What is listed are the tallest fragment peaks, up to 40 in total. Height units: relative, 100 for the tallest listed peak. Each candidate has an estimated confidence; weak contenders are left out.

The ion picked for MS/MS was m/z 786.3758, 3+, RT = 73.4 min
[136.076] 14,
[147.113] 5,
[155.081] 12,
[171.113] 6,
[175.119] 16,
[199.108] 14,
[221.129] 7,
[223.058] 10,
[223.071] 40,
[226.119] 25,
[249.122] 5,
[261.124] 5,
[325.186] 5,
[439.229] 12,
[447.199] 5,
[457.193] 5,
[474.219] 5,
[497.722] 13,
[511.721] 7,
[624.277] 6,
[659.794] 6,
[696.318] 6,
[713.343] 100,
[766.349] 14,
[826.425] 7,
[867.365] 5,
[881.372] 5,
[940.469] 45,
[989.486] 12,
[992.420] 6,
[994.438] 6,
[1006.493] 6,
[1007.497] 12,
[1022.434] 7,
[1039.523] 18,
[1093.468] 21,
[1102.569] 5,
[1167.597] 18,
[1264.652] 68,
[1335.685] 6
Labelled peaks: 713.34 y(5), 1264.65 y(11), 940.47 y(7), 226.12 APG internal, 1093.47 b(10), 1167.60 y(10), 175.12 y(1), 766.35 b(15)++, 199.11 b(2), 136.08 imm(Y), 439.23 PGAVN internal, 155.08 PG internal, 826.43 y(6), 1022.43 b(9), 511.72 b(9)++, 696.32 y(5)-NH3, 171.11 a(2), 659.79 b(13)++, 624.28 b(12)++, 994.44 a(9), 1335.69 y(12), 261.12 PY internal, 457.19 b(4), 867.37 b(8)-H2O, 325.19 NIP internal
Match: TPEEYHAGHAPGAVNIPYMFR
Conf.: high, 99%
Competing matches: nothing close
Elemental formula: C107H153N29O30S
Theoretical neutral mass: 2356.1059 Da
Precursor mass error: -0.1 ppm
Share of listed intensity explained: 74%
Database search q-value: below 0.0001
Species: Cajanus cajan
Precursor neutral mass: 2356.106 Da
Residues whose order the peaks leave open: T1-P2, Y5-H9, P17-F20

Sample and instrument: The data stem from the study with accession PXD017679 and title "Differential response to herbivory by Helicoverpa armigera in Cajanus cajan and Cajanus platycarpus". Sample organism: Cajanus cajan. Sample details: material: leaf. Enzyme: trypsin. Source instrument: Q Exactive HF.